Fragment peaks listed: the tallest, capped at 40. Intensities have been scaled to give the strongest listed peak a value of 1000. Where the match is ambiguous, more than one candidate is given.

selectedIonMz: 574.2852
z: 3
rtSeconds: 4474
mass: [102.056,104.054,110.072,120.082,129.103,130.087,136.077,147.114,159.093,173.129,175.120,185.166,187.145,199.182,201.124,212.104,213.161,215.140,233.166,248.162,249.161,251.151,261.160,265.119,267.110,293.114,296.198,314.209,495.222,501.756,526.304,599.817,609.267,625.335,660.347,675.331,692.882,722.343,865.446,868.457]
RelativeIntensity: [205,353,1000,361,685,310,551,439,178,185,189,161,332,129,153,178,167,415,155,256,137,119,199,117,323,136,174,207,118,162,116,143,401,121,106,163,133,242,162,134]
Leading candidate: HEIDNLMENVHELK - 99%
PTMs: none | Calculated monoisotopic mass: 1719.8250 Da | Precursor error: +5.1 ppm | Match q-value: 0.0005 | Source protein: CDP-diacylglycerol--glycerol-3-phosphate 3-phosphatidyltransferase (PEL1, A0A1D8PQL5) | Protein positions: 439-452 | Species: Candida albicans | Observed mass: 1719.834 Da | Residues whose order the peaks leave open: H1-E2, I3-D4, L6-M7, E8-V10, H11-L13
Peaks accounted for: imm. H (110.072), y1-H2O (129.103), y1 (147.114), b5 (609.267), imm. M (104.054), b2 (267.110), y1-NH3 (130.087), imm. E (102.056), y7 (868.457), b4 (495.222), y4 (526.304)

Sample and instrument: Species: Candida albicans. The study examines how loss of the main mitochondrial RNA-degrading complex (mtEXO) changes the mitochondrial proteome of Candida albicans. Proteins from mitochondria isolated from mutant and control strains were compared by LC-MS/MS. Sample details: material: isolated mitochondria; extract: FASP trypsin digest. The digestion used trypsin. Instrument used: LTQ Orbitrap Elite. Fragmentation used: HCD.